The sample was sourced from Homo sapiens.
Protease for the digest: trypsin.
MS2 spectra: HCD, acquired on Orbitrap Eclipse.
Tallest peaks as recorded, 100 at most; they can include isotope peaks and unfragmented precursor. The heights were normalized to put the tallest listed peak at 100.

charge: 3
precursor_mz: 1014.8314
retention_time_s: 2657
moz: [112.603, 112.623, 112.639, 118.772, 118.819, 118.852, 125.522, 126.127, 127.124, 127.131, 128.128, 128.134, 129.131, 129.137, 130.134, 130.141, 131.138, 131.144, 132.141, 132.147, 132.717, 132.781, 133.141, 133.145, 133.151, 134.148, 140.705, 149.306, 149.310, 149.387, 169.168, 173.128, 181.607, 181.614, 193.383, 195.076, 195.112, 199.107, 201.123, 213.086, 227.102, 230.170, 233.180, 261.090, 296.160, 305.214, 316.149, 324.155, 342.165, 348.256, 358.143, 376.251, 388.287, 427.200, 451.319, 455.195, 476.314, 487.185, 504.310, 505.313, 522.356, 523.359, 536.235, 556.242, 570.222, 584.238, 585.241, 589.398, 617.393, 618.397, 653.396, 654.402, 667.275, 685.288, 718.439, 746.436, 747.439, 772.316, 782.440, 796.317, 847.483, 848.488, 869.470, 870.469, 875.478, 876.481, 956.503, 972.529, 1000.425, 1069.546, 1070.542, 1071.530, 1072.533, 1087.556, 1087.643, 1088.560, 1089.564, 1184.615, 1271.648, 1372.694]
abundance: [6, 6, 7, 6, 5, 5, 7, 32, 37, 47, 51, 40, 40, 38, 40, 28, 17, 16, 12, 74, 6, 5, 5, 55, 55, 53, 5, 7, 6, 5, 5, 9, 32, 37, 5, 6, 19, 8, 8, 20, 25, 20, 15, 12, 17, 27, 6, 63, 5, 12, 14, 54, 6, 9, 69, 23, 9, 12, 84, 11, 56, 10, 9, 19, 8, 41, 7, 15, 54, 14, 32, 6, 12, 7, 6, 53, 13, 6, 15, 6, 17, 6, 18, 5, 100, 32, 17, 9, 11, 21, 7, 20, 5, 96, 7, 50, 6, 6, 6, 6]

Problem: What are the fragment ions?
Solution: 126.127: reporter, 127.124: reporter, 127.131: reporter, 128.128: reporter, 128.134: reporter, 129.131: reporter, 129.137: reporter, 130.134: reporter, 130.141: reporter, 131.138: reporter, 131.144: reporter, 132.141: reporter, 132.147: reporter, 133.141: reporter, 133.145: reporter, 133.151: reporter, 134.148: reporter, 173.128: int SL-28, 195.112: int PP, 199.107: int EP-28, 201.123: int SL, 213.086: int PD, 227.102: int EP, 261.090: int EM, 305.214: intact tag, 316.149: int SLD, 324.155: int PPE, 348.256: a(1), 358.143: int PEM, 376.251: b(1), 451.319: y(1), 455.195: int PPEM, 476.314: a(2), 487.185: int PEME, 504.310: b(2), 505.313: b(2)+i, 522.356: y(2), 523.359: y(2)+i, 536.235: int PDPPE, 584.238: int PPEME, 585.241: int PPEME+i, 589.398: a(3), 617.393: b(3), 618.397: b(3)+i, 653.396: y(3), 654.402: y(3)+i, 667.275: int PDPPEM, 685.288: int PPEMET, 718.439: a(4), 746.436: b(4), 747.439: b(4)+i, 782.440: y(4), 847.483: a(5), 848.488: a(5)+i, 869.470: y(5), 870.469: y(5)+i, 875.478: b(5), 876.481: b(5)+i, 956.503: y(6), 972.529: b(6), 1069.546: b(7)-18, 1070.542: b(7)-18+i, 1071.530: y(7), 1072.533: y(7)+i, 1087.556: b(7), 1088.560: b(7)+i, 1089.564: b(7)+2i, 1184.615: b(8), 1271.648: y(9), 1372.694: y(10)

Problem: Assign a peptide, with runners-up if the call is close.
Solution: (+304.21)-AQIEEPDPPEMETSLDSSEMAK(+304.21)
Probability correct: 99%
Runners-up: none close

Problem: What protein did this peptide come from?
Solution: Remodeling and spacing factor 1 (RSF1, Q96T23), residues 527 to 548.

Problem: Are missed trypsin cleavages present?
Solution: No, none.

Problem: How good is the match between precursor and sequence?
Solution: The calculated m/z equals 1014.8308; accordingly, the error equals +0.6 ppm.